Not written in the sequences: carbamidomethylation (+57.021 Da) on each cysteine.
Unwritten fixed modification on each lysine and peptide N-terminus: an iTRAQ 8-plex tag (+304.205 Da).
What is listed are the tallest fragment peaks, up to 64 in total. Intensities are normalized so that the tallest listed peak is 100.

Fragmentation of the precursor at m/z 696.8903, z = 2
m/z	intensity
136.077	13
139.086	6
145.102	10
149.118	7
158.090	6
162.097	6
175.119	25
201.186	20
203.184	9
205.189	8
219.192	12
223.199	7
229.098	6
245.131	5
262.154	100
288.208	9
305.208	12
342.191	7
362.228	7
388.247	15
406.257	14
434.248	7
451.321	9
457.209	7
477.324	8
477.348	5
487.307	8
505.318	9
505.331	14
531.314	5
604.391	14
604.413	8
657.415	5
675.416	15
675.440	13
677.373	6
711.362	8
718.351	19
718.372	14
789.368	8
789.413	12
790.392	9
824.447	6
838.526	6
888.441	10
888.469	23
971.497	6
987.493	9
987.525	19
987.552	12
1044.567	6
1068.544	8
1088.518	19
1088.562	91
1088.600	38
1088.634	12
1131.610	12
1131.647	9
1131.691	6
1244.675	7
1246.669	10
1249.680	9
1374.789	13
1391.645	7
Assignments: 175.119 -> y1 +R, 262.154 -> y2 +S, 718.351 -> y6, 888.469 -> y8 +VA, 987.525 -> y9 +V, 406.257 -> b1 +T, 505.331 -> b2 +V, 604.391 -> b3 +V, 675.440 -> b4 +A, 1131.647 -> b8, 158.090 -> y1-NH3, 657.415 -> b4-H2O, 457.209 -> internal PMLD
Top candidate: TVVAPMLDSR [99%]
Modifications: only the fixed ones
Chemical formula: C53[13C]7H105N16[15N]O18S
Mass error: -6.4 ppm
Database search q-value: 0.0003
Precursor neutral mass: 1391.766 Da
Residues whose order the peaks leave open: P5-D8

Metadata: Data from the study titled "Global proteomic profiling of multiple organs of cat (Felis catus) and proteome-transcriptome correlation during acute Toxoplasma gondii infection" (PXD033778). Species sampled: Felis catus. Experimental condition: time: 7 days post-infection. Digest: trypsin. Mass spectrometer: TripleTOF 5600.